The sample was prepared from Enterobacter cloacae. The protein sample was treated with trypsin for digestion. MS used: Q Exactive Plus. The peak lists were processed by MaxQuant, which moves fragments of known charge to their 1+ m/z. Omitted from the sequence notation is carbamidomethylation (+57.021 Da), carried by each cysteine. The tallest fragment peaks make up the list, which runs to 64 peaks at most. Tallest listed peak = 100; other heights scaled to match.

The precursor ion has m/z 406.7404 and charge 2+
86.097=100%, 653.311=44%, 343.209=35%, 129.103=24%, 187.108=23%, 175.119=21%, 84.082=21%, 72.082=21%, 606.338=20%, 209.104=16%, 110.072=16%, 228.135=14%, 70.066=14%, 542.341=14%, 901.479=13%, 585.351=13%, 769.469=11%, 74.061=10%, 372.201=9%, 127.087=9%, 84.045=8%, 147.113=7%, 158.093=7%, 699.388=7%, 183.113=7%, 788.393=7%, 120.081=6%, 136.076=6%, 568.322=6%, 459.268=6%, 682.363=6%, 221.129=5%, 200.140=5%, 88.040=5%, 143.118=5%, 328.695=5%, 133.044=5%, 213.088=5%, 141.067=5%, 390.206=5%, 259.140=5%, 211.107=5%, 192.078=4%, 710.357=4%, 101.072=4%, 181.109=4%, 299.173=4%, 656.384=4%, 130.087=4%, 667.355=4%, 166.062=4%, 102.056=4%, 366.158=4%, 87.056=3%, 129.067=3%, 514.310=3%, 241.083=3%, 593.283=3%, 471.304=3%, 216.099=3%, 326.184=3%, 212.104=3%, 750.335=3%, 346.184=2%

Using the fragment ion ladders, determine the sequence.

The precursor's neutral mass is 811.466 Da, given m/z 406.7404 and charge 2+.

The y ions, taken from the C-terminus, build up from water plus a proton (19.018):
y1 175.119: +156.101 = R
y3 343.209: +168.090 = perhaps A + P (order unknown)
y4 514.310: +171.101 = K(+43.01)
y5 585.351: +71.041 = A
y6 699.388: +114.037 = N
Going from the last y ion to the whole peptide (MH+): 113.09 = L/I

Start at 1.007 (a proton) and follow the b series from the N-terminus:
b2 228.135: +227.128 = perhaps A + R, or L/I + N, or Q + V (order unknown)
b3 299.173: +71.038 = A

These singly charged ions give only part of the sequence: LNAK[+43.0058]<gap 168.090>R. L = Leu or Ile.

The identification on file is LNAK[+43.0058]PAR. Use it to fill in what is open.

168.090 = PA (calculated 168.090)
The whole peptide comes to 811.466 Da, against 811.466 measured.

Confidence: very likely, 90%
Explained peaks:
imm(P): 70.07
imm(L/I): 86.10
imm(N): 87.06
y1-NH3: 158.09
y1: 175.12
a2: 200.14
b2-NH3: 211.11
b2: 228.14
b3: 299.17
y3-NH3: 326.18
y3: 343.21
y4: 514.31
y5-NH3: 568.32
y5: 585.35
y6-NH3: 682.36
y6: 699.39